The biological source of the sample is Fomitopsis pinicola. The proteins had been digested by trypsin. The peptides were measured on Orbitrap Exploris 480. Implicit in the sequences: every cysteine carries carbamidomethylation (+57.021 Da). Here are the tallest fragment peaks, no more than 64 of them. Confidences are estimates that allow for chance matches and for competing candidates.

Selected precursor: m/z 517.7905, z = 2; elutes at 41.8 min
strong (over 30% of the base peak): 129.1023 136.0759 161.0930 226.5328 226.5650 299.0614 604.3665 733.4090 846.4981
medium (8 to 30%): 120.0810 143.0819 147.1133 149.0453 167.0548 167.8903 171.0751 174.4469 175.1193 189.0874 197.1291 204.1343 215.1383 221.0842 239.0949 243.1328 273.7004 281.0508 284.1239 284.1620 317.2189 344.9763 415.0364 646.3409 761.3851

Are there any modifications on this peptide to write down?
No reportable modification.

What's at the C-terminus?
Lysine (K)

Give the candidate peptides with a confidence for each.
STLESTVLGK
Estimated confidence: high
Close rivals: nothing close

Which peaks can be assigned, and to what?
{"147.1133": "y1", "204.1343": "y2", "317.2189": "y3", "604.3665": "y6", "733.4090": "y7", "846.4981": "y8", "189.0874": "b2", "129.1023": "y1-H2O", "171.0751": "b2-H2O", "284.1620": "b3-H2O", "161.0930": "a2"}

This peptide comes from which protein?
Pre-mRNA-splicing factor CLF1 (DAEQUDRAFT_734050, A0A165KJX1, Daedalea quercina), residues 299 to 308 (not unique: other genes encoding it, 2).

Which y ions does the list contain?
y1, y2, y3, y6, y7 and y8.

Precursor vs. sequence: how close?
Calculated m/z: 517.7900; error: +0.9 ppm.